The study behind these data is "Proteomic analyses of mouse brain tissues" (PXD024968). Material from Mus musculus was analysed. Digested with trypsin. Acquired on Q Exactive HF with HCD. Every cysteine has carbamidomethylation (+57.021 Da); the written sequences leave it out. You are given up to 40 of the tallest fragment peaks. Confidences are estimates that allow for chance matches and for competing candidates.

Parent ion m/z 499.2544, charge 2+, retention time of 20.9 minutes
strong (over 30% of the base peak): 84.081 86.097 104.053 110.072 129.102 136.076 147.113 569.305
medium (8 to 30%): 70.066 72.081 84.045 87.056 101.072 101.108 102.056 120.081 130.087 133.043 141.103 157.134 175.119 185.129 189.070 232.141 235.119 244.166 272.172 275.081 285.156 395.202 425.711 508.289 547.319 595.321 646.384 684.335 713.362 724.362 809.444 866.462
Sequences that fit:
  MGYEELKK (firm, 99%)
Mods: none
Chemical formula: C44H72N10O14S
Monoisotopic mass: 996.4950 Da
Error: -0.8 ppm
Matched intensity: 49%
Bond coverage: 4 of 7
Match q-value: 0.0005
Protein's organism: Mus musculus
Neutral mass: 996.494 Da
Order not shown by the fragments: E4-K7
Peak labels: 147.113: y1; 646.384: y5; 809.444: y6; 866.462: y7; 189.070: b2; 129.102: y1-H2O; 130.087: y1-NH3; 84.045: Imm-E-H2O; 84.081: Imm-K-NH3; 86.097: Imm-L/I; 101.108: Imm-K; 102.056: Imm-E; 104.053: Imm-M; 136.076: Imm-Y